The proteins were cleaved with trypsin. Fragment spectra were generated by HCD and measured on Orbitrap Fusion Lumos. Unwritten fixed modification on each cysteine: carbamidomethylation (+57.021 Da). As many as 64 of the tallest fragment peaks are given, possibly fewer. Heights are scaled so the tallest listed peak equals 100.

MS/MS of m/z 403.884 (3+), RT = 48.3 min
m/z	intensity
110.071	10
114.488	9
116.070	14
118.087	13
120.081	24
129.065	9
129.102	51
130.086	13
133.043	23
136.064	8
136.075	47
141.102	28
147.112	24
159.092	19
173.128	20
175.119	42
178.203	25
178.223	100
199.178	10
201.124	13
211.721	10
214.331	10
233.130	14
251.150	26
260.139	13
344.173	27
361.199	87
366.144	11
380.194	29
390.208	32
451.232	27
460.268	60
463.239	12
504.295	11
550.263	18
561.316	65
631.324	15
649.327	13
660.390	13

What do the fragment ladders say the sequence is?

A precursor at m/z 403.884 with charge 3+ means a neutral mass of 1208.630 Da.

Series: y; read from: C-terminus; start: water plus a proton (19.018):
y1 175.119: +156.101 = R
y2 361.199: +186.080 = W
y3 460.268: +99.069 = V
y4 561.316: +101.048 = T
y5 660.390: +99.074 = V
From the last y ion to the intact peptide (MH+): 549.25 = a gap, left open

b series (read from the N-terminus; start 1.007, a proton):
b ion 463.239: +462.232 = a gap, left open
b ion 550.263: +87.024 = S
b ion 649.327: +99.064 = V

So far the sequence reads (462.232 Da)SVTVWR, with masses in place of the unread parts.

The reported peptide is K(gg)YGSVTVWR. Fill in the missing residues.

462.232 = K(gg)YG (calculated 462.223)
Peptide mass: 1208.630 Da (calculated).

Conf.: near certain, 99%
Fragment annotation: 136.075 = Imm-Y, 159.092 = Imm-W, 173.128 = int. VT-CO, 175.119 = y1, 201.124 = int. VT, 344.173 = y2-NH3, 361.199 = y2, 460.268 = y3, 463.239 = b3, 550.263 = b4, 561.316 = y4, 631.324 = b5-H2O, 649.327 = b5, 660.390 = y5